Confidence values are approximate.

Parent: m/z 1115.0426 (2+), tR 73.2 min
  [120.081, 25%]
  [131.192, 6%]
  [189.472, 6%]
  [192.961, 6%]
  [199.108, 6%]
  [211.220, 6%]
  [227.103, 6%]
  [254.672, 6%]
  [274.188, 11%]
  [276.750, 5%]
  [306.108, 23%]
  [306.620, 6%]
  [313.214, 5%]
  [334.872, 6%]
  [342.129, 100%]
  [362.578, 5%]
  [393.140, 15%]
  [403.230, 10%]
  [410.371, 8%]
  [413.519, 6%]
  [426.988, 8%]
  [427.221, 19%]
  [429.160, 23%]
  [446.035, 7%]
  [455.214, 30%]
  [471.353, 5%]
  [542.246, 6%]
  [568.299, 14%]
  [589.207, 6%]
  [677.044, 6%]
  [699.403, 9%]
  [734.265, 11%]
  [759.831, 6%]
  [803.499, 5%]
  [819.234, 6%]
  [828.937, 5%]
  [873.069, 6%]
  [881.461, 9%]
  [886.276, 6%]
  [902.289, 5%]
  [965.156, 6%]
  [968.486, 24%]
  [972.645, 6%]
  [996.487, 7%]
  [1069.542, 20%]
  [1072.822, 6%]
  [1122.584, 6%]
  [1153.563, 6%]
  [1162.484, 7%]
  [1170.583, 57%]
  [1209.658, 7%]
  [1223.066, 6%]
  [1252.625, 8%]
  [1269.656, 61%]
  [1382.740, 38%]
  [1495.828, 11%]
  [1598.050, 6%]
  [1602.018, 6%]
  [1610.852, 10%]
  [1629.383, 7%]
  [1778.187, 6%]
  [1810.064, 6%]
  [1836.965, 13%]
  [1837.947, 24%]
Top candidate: [+43.0058]-DFSPEDIIVTTSNNHIEVR (99%)
Formula: C95H149N27O35 | Monoisotopic mass: 2228.0709 Da | Bond coverage: 12 of 18 | From protein: Heat shock protein beta-7 (HSPB7, Q9UBY9) | Precursor neutral mass: 2228.071 Da
Explained peaks:
  [120.081, 25%] (imm F)
  [131.192, 6%] (?)
  [189.472, 6%] (?)
  [192.961, 6%] (?)
  [199.108, 6%] (PE-CO internal)
  [211.220, 6%] (?)
  [227.103, 6%] (PE internal)
  [254.672, 6%] (?)
  [274.188, 11%] (y2)
  [276.750, 5%] (?)
  [306.108, 23%] (b2)
  [306.620, 6%] (?)
  [313.214, 5%] (?)
  [334.872, 6%] (?)
  [342.129, 100%] (PED internal)
  [362.578, 5%] (?)
  [393.140, 15%] (b3)
  [403.230, 10%] (y3)
  [410.371, 8%] (?)
  [413.519, 6%] (?)
  [426.988, 8%] (?)
  [427.221, 19%] (?)
  [429.160, 23%] (SPED internal)
  [446.035, 7%] (?)
  [455.214, 30%] (PEDI internal)
  [471.353, 5%] (?)
  [542.246, 6%] (?)
  [568.299, 14%] (PEDII internal)
  [589.207, 6%] (?)
  [677.044, 6%] (?)
  [699.403, 9%] (?)
  [734.265, 11%] (b6)
  [759.831, 6%] (?)
  [803.499, 5%] (?)
  [819.234, 6%] (?)
  [828.937, 5%] (?)
  [873.069, 6%] (?)
  [881.461, 9%] (y7)
  [886.276, 6%] (?)
  [902.289, 5%] (?)
  [965.156, 6%] (?)
  [968.486, 24%] (y8)
  [972.645, 6%] (?)
  [996.487, 7%] (?)
  [1069.542, 20%] (y9)
  [1072.822, 6%] (?)
  [1122.584, 6%] (?)
  [1153.563, 6%] (y10-NH3)
  [1162.484, 7%] (?)
  [1170.583, 57%] (y10)
  [1209.658, 7%] (?)
  [1223.066, 6%] (?)
  [1252.625, 8%] (y11-NH3)
  [1269.656, 61%] (y11)
  [1382.740, 38%] (y12)
  [1495.828, 11%] (y13)
  [1598.050, 6%] (?)
  [1602.018, 6%] (?)
  [1610.852, 10%] (y14)
  [1629.383, 7%] (?)
  [1778.187, 6%] (?)
  [1810.064, 6%] (?)
  [1836.965, 13%] (?)
  [1837.947, 24%] (?)

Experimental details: In terms of species, the sample is from Homo sapiens. Recorded for this sample: clinical group: histologically normal; time: adult; material: heart; extract: basic reversed-phase peptide fractionation; method: basic reversed-phase fractionation, LTQ Orbitrap Elite; fraction: 06. Enzymatic digestion was performed using trypsin. The experiment used HCD for fragmentation.